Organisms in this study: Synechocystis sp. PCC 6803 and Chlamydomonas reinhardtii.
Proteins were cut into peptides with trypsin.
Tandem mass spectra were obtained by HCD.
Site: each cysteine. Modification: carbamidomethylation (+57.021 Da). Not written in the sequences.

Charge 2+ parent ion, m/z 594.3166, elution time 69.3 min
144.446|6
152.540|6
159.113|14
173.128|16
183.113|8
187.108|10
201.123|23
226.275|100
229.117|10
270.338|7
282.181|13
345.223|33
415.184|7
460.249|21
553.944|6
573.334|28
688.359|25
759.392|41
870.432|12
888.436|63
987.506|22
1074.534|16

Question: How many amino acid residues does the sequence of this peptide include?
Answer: Number of residues: 11.

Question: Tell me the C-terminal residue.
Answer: The residue is arginine (R).

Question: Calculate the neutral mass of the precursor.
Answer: (m/z − 1.00728) × 2 = 1186.619 Da.

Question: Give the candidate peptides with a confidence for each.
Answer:
  LSVEADIN[Deamidated]GLR - confident

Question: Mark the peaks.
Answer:
internal SV-CO: 159.113
a2: 173.128
b2-H2O: 183.113
internal SV: 187.108
b2: 201.123
internal VE: 229.117
b3-H2O: 282.181
y3: 345.223
y4: 460.249
y5: 573.334
y6: 688.359
y7: 759.392
y8-H2O: 870.432
y8: 888.436
y9: 987.506
y10: 1074.534

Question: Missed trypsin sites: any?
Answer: Missed sites: 0.

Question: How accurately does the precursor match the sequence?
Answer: The calculated m/z equals 594.3170; accordingly, the error equals -0.6 ppm.

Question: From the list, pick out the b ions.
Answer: b2.

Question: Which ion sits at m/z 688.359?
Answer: m/z 688.359 is labelled y6, which refers to the last 6 residues (DINGLR), charge 1+.